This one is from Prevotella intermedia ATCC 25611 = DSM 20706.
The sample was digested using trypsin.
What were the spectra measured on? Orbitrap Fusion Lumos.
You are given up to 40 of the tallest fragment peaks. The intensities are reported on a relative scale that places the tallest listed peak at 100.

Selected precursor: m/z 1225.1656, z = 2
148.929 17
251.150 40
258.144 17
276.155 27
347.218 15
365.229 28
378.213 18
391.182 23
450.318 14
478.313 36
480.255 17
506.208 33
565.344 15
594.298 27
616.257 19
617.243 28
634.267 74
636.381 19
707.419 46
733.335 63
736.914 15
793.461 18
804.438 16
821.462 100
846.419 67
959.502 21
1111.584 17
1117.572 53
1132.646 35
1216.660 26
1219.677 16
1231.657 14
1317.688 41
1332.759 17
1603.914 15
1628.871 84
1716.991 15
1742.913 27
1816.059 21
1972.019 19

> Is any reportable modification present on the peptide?
None.

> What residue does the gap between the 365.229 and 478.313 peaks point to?
With a residue mass of 113.084, leucine or isoleucine (L/I) matches the gap of 113.084.

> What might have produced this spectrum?
1. KVHLSAANPTLSLGTILVQDDEK (confidence 99%)

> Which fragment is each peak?
251.150,internal-HL
258.144,y2-H2O+
276.155,y2+
347.218,b3-H2O+
365.229,b3+
391.182,y3+
450.318,a4+
478.313,b4+
506.208,y4+
565.344,b5+
616.257,y5-H2O+
617.243,y5-NH3+
634.267,y5+
636.381,b6+
707.419,b7+
733.335,y6+
736.914,b15-H2O++
793.461,b16-H2O++
804.438,b8-NH3+
821.462,b8+
846.419,y7+
959.502,y8+
1111.584,y21++
1117.572,y10+
1132.646,b11+
1216.660,precursor-NH3++
1219.677,b12+
1317.688,y12+
1332.759,b13+
1603.914,b16+
1628.871,y15+
1716.991,b17+
1742.913,y16+
1816.059,b18+
1972.019,y19+

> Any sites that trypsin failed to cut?
The number of missed sites is 1: after K1.

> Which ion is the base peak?
The peak at m/z 821.462 is b8+: the first 8 residues (KVHLSAAN), charge 1+.